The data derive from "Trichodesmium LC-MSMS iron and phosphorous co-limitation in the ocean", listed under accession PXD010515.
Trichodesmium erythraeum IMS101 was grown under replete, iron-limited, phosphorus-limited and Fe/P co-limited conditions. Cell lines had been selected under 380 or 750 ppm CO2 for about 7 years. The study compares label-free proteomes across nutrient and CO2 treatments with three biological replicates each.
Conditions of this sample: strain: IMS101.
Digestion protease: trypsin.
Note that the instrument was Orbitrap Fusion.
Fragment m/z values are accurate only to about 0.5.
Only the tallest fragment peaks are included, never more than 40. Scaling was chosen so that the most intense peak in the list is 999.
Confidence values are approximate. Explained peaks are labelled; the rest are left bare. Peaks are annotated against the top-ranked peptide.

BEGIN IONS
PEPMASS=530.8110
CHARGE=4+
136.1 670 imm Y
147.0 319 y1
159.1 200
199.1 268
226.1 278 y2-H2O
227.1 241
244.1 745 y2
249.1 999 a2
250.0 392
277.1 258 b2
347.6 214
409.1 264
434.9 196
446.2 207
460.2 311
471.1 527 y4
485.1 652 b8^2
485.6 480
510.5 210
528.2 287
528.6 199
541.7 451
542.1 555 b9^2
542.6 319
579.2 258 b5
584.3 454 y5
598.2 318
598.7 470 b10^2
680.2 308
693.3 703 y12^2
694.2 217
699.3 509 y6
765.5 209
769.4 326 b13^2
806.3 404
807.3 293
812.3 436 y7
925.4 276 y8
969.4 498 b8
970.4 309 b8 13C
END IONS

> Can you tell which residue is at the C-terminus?
Lysine, i.e. K.

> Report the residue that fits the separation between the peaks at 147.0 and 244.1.
With a residue mass of 97.1, proline (P) matches the gap of 97.1.

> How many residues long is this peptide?
Its length is 18 residues.

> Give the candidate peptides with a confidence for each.
YINSTRPHIILLDLNLPK
Assignment confidence: 99%
Close rivals: none in contention

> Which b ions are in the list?
b2, b5, b8, b9, b10 and b13.

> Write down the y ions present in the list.
y1, y2, y4, y5, y6, y7, y8 and y12.

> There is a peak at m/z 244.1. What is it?
m/z 244.1 is due to y2, that is, the last 2 residues (PK), charge 1+.